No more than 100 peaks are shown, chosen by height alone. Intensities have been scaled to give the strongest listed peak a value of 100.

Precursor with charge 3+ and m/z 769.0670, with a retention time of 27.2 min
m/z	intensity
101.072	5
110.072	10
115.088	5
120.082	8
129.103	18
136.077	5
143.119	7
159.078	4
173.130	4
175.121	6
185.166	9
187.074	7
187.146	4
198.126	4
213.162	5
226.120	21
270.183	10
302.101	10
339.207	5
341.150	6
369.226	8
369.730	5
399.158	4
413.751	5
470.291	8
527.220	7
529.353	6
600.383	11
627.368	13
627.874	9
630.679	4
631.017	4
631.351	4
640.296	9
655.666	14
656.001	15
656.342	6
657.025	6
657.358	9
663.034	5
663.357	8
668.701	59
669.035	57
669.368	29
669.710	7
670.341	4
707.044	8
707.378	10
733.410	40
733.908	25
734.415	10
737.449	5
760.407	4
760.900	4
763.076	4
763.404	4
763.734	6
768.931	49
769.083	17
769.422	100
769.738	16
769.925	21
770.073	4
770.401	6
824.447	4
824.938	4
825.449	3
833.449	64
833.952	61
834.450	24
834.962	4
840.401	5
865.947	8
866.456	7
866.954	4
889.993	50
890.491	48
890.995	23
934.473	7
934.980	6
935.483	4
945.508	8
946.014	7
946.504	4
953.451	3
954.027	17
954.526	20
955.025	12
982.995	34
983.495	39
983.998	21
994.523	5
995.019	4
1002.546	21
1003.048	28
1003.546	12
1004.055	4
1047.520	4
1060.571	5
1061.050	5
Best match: ADDPQLEAPDRFGGVHAVLAAR
Est. probability: 99%
Modified residues: none; Chemical formula: C100H157N31O32; Theoretical neutral mass: 2304.1611 Da; Share of listed intensity explained: 61%; Cleavages seen: 11 of 21; From protein: Uncharacterized protein (C3Y92_18280, A0A4P6HUC5); Residues: 160-181; Precursor neutral mass: 2304.179 Da; Residues whose order the peaks leave open: A1-D2, E7-A8, P9-D10, R11-V15, V18-A21
Fragment annotation: y1 +R 175.121 | y5 529.353 | y6 +A 600.383 | y7 +H 737.449 | y7++ 369.226 | y12++ 627.368 | y14++ +PD 733.410 | y16++ +EA 833.449 | y17++ +L 889.993 | y18++ +Q 954.027 | y19++ +P 1002.546 | y19+++ 668.701 | y20+++ +D 707.044 | b2 +AD 187.074 | b3 +D 302.101 | b4 +P 399.158 | b5 +Q 527.220 | b6 +L 640.296 | y15-NH3++ 760.407 | y16-H2O++ 824.447 | y16-NH3++ 824.938 | y18-NH3++ 945.508 | a2 159.078 | parent-H2O+++ 763.076 | internal VL-CO 185.166 | internal PQ-CO 198.126 | internal VL 213.162 | internal PQ 226.120 | internal PQL 339.207 | internal DPQ 341.150 | immonium Q 101.072 | immonium H 110.072 | immonium F 120.082 | y7++ isotope 369.730 | y12++ isotope 627.874 | y19+++ isotope 669.035 | y19+++ 2nd isotope 669.368 | y20+++ isotope 707.378 | y14++ isotope 733.908 | y14++ 2nd isotope 734.415 | parent-H2O+++ isotope 763.404 | parent-H2O+++ 2nd isotope 763.734 | y16++ isotope 833.952 | y16++ 2nd isotope 834.450 | y17++ isotope 890.491 | y17++ 2nd isotope 890.995 | y18-NH3++ isotope 946.014 | y18++ isotope 954.526 | y18++ 2nd isotope 955.025 | y19++ isotope 1003.048 | y19++ 2nd isotope 1003.546 | y19++ 3rd isotope 1004.055

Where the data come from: Protein digestion was performed with trypsin. Acquisition details: instrument Orbitrap Exploris 480, fragmentation HCD.